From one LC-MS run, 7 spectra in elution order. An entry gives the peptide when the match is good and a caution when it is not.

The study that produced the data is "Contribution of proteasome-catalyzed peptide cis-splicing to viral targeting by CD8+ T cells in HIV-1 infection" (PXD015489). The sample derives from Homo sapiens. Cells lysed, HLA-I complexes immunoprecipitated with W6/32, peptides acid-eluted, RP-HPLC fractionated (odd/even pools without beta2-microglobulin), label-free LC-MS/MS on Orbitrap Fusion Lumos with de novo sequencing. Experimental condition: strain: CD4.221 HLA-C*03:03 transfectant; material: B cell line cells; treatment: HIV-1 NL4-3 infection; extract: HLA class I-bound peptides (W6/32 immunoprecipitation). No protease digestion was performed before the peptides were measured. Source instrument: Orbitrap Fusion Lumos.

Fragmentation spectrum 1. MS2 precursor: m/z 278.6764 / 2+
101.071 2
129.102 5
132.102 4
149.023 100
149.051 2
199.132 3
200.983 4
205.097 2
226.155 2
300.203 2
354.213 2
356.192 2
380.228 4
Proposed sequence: not identified

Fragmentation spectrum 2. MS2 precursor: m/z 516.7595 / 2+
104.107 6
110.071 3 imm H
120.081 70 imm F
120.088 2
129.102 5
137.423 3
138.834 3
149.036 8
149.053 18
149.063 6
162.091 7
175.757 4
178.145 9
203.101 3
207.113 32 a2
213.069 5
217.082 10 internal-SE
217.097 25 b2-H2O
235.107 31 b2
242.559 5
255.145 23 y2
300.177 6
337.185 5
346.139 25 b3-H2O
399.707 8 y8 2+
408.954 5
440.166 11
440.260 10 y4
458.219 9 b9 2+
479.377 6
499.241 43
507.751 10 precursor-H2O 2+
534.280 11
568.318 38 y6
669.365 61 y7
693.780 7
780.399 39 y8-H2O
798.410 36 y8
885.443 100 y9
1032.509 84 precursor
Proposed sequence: FSETGAGKHV
Assignment confidence: confident
Lower-ranked matches: n/a

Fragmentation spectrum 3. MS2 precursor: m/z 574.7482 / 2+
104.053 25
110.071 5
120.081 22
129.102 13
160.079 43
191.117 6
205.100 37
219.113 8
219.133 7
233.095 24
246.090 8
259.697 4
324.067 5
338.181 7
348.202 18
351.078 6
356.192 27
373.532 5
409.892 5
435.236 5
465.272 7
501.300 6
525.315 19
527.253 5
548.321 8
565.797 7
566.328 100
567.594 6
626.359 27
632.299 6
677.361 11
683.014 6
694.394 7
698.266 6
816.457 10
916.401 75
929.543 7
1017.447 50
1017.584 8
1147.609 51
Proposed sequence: not identified

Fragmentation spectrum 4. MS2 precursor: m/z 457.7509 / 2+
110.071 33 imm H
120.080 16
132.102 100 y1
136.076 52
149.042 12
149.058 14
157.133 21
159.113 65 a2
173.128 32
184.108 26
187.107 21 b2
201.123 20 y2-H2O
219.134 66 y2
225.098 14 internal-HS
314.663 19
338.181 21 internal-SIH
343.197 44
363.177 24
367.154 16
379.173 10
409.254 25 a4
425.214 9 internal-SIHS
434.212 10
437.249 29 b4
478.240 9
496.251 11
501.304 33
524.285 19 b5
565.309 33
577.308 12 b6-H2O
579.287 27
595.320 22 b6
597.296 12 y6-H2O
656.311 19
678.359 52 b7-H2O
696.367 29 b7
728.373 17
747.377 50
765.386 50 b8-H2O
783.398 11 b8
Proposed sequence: VSIHSATSL
Assignment confidence: probable
Lower-ranked matches: n/a

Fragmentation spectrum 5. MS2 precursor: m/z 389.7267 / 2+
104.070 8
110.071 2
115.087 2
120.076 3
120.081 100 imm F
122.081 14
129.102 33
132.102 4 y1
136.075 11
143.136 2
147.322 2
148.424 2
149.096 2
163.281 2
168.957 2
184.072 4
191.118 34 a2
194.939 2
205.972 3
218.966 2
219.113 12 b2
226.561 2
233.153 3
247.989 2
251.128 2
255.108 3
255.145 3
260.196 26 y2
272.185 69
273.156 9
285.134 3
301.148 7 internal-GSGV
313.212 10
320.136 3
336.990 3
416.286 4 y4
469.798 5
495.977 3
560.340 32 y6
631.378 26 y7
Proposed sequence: FAGSGVKL
Assignment confidence: probable
Lower-ranked matches: n/a

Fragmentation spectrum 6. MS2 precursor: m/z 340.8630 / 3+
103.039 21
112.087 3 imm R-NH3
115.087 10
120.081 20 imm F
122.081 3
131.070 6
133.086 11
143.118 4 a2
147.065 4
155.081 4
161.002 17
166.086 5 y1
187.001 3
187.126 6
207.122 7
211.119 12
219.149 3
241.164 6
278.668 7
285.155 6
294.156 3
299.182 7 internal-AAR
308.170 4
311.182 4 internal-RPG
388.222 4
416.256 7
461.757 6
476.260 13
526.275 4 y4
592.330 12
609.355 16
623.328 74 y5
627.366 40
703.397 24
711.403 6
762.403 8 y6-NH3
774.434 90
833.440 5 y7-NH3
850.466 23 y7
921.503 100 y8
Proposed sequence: VAARPGRFF
Assignment confidence: probable
Lower-ranked matches: n/a

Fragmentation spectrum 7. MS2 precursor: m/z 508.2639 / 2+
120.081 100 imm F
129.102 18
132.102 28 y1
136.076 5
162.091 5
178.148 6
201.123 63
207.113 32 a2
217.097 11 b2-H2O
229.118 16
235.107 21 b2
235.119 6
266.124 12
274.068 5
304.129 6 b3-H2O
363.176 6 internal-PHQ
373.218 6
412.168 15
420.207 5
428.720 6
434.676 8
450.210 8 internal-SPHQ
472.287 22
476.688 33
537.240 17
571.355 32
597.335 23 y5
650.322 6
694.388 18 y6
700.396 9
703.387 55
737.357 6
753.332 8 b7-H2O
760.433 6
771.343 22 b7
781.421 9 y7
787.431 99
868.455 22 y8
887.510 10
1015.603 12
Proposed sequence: FSSPHQSLL
Assignment confidence: confident
Lower-ranked matches: n/a